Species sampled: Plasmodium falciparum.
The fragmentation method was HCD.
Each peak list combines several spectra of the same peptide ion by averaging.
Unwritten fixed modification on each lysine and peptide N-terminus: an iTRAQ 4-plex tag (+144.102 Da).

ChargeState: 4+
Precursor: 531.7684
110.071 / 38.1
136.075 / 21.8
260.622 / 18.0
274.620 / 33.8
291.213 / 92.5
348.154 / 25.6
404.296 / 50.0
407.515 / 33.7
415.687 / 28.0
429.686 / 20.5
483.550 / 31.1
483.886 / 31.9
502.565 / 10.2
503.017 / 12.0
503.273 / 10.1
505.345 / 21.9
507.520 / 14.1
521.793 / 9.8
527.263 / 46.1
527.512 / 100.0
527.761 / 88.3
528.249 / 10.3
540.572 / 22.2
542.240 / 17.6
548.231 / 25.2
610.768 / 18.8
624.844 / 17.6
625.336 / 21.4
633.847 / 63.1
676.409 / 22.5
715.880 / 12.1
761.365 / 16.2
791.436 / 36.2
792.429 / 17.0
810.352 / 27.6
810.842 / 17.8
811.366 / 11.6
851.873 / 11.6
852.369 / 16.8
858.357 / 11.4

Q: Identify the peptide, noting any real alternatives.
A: S(+79.97)VHFYPQHLDGNTLK
P(correct): 90%
Other contenders: SVHFY(+79.97)PQHLDGNTLK (prob. 5%)
The fragments leave the site open.

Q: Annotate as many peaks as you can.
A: [(110.071, "immonium H"), (136.075, "immonium Y"), (274.620, "b3^2+"), (291.213, "y1"), (348.154, "b4^2+"), (404.296, "y2"), (407.515, "b8^3+"), (429.686, "b5^2+"), (483.550, "b10^3+"), (483.886, "b10^3+ M+1"), (505.345, "y3"), (527.263, "p-H2O^4+"), (527.512, "p-NH3^4+"), (527.761, "p-NH3^4+ M+1"), (540.572, "b12^3+"), (542.240, "b7^2+"), (548.231, "b3"), (610.768, "b8^2+"), (624.844, "y10-H2O^2+"), (625.336, "y10-NH3^2+"), (633.847, "y10^2+"), (676.409, "y5"), (761.365, "b12-H3PO4^2+"), (791.436, "y6"), (792.429, "y6 M+1"), (810.352, "b12^2+"), (810.842, "b12^2+ M+1"), (851.873, "b13-H2O^2+"), (852.369, "b13-NH3^2+"), (858.357, "b5")]

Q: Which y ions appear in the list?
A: y1, y2, y3, y5, y6 and y10.